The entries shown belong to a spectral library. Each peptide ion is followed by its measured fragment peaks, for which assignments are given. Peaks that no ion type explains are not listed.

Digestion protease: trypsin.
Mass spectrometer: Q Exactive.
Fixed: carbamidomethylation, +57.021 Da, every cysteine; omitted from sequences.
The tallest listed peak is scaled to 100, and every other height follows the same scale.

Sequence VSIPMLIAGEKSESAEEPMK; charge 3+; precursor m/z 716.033
102.056:8 imm. E
104.054:12 imm. M
129.103:55 y(1)-18
130.086:19 y(1)-17
147.113:29 y(1)
159.113:21 a(2)
169.097:14 b(2)-18
187.108:29 b(2)
242.150:10 internal-IAG
278.155:13 y(2)
282.182:17 b(3)-18
342.185:100 internal-IPM
357.195:6 y(3)-18
375.208:71 y(3)
455.269:13 internal-IPML
486.240:18 y(4)-18
504.249:7 y(4)
791.358:13 y(7)
1007.443:20 y(9)
1135.541:11 y(10)
1321.584:28 y(12)
1392.640:70 y(13)
1505.715:19 y(14)
1618.803:27 y(15)
1749.860:15 y(16)
1846.893:40 y(17)
Probability correct: 99%

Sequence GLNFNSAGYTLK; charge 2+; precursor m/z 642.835
120.082:100 imm. F
129.103:46 y(1)-18
130.087:16 y(1)-17
136.076:57 imm. Y
143.118:50 a(2)
147.113:25 y(1)
171.113:20 b(2)
216.099:8 internal-SAG
285.158:26 b(3)
361.244:9 y(3)
581.330:11 y(5)
739.398:14 y(7)
853.438:16 y(8)
Probability correct: 99%

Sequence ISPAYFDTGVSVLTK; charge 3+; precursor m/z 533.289
120.081:100 imm. F
129.103:30 y(1)-18
130.087:14 y(1)-17
136.076:52 imm. Y
141.102:30 internal-PA-28
147.113:28 y(1)
157.098:13 internal-GV
159.113:18 internal-VS-28
169.097:58 internal-PA
173.129:33 a(2)
185.093:10 internal-SP
187.108:23 internal-VS
187.144:20 internal-LT-28
201.124:19 b(2)
207.113:6 internal-AY-28
215.140:5 internal-LT
230.150:10 y(2)-18
235.107:7 internal-AY
238.118:4 internal-SPA-18
244.128:6 internal-GVS
248.160:59 y(2)
256.130:17 internal-SPA
258.145:3 internal-TGV
263.103:10 internal-FD
280.166:3 b(3)-18
283.144:11 internal-YF-28
300.194:5 internal-SVL
311.136:4 internal-YF
332.161:24 internal-PAY
361.245:34 y(3)
369.211:4 b(4)
401.241:5 internal-SVLT
419.195:7 internal-SPAY
460.315:7 y(4)
514.270:4 b(5)-18
547.344:49 y(5)
594.256:16 internal-PAYFD
646.411:8 y(6)
703.433:30 y(7)
804.473:6 y(8)
Probability correct: 99%

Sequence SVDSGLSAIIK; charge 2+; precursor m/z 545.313
129.102:10 y(1)-18
130.087:10 y(1)-17
147.113:10 y(1)
159.077:1 internal-SA
159.113:100 a(2)
173.128:1 internal-LS-28
175.072:3 internal-DS-28
183.113:1 internal-LS-18
187.108:16 b(2)
201.124:2 internal-LS
203.066:2 internal-DS
215.103:2 internal-VD
240.135:1 internal-SGL-18
242.077:4 internal-DSG-18
258.144:5 internal-SGL
260.088:2 internal-DSG
260.198:6 y(2)
302.136:3 b(3)
329.182:2 internal-GLSA
373.281:4 y(3)
444.317:3 y(4)
531.349:5 y(5)
701.452:2 y(7)
788.483:4 y(8)
885.500:9 y(9)-18
903.512:14 y(9)
Probability correct: 99%